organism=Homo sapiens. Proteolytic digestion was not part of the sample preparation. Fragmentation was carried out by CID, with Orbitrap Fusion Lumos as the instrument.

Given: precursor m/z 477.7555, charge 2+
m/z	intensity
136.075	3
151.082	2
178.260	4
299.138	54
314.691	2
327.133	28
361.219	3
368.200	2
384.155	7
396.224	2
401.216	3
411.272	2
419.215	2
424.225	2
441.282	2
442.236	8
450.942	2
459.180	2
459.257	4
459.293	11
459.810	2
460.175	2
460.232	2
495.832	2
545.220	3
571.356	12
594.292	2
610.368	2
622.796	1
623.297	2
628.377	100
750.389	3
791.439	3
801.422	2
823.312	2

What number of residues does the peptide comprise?
8 residues in total.

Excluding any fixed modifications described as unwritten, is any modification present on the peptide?
Nope.

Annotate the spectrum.
628.377 -> y6; 299.138 -> a2; 327.133 -> b2; 571.356 -> y5; 384.155 -> b3; 361.219 -> y3; 791.439 -> y7; 136.075 -> Y immonium; 750.389 -> b6; 419.215 -> b7++; 314.691 -> y6++; 396.224 -> y7++; 594.292 -> b5; 610.368 -> y6-H2O

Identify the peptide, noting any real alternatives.
YYGPLRSV
Certainty: 99%
Close rivals: none

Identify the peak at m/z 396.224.
Ion: y7++. m/z: 396.224. Corresponds to the last 7 residues (YGPLRSV), charge 2+.